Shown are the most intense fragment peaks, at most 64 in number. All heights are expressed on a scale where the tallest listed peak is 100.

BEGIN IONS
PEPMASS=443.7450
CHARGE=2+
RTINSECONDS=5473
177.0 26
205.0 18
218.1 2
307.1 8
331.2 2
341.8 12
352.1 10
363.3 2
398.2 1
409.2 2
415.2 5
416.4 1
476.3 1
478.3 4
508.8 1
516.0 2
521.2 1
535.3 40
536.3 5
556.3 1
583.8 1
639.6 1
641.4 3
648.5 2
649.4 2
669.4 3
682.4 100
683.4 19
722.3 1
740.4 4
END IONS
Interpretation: GFFGFLAK - confident, 99%
Calculated mass: 885.4749 Da | Mass error: +0.6 ppm | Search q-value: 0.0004 | Source protein: ABC3 transporter permease C-terminal domain-containing protein (mhp452, Q600K3) | Protein's organism: Mesomycoplasma hyopneumoniae | Precursor neutral mass: 885.475 Da | Order not fixed by the main ion series: none
Explained peaks: {"177.0": "a2", "205.0": "b2", "218.1": "y2", "331.2": "y3", "341.8": "y6^2", "352.1": "b3", "409.2": "b4", "415.2": "y7^2", "478.3": "y4", "535.3": "y5", "536.3": "y5+i", "556.3": "b5", "641.4": "a6", "669.4": "b6", "682.4": "y6", "683.4": "y6+i", "740.4": "b7"}

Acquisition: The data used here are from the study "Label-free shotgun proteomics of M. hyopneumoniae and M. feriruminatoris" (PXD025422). The study's record names Mesomycoplasma hyopneumoniae 232 and Mycoplasma feriruminatoris. Cleaved with trypsin. MS instrument: LTQ Orbitrap Velos | fragmentation: CID. Expect fragment mass errors of up to 0.5 m/z.